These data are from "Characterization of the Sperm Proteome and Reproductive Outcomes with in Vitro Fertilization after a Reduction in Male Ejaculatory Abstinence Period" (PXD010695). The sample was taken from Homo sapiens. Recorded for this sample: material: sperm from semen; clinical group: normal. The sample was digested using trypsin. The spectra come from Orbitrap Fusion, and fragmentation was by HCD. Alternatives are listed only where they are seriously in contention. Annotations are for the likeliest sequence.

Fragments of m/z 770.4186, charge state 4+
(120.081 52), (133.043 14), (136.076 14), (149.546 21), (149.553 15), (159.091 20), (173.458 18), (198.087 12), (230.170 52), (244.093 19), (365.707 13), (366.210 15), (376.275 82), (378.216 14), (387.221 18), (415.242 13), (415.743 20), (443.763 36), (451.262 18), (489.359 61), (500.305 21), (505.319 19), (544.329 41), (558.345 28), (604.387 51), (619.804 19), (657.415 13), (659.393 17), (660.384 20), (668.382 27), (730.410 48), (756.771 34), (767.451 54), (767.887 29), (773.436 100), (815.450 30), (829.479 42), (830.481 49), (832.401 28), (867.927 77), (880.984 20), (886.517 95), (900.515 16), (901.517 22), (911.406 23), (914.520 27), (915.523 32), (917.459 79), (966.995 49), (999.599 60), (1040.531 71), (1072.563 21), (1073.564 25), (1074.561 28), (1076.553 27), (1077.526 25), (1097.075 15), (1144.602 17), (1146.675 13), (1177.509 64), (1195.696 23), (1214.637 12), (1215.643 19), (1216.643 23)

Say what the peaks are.
120.081 Imm-F
133.043 Imm-C(cam)
230.170 tag ion
558.345 b3
657.415 internal VAEK(+229.16)
659.393 b4
767.887 y11^2
773.436 b5
832.401 y12^2
867.927 y13^2
886.517 b6
917.459 y14^2
966.995 y15^2
999.599 b7
1040.531 y16^2
1097.075 y17^2
1144.602 y18-18^2
1146.675 b8
1177.509 y10

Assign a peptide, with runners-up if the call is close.
1) (+229.16)-LTNTNLLFVVAEK(+229.16)PLC(+57.02)SQC(+57.02)EAGR 99%

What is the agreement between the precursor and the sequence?
The error is +1.5 ppm relative to the theoretical m/z of 770.4175.

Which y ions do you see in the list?
y10, y11, y12, y13, y14, y15, y16 and y17.

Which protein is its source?
Voltage-dependent calcium channel subunit alpha-2/delta-2 (CACNA2D2, Q9NY47), residues 1047 to 1069.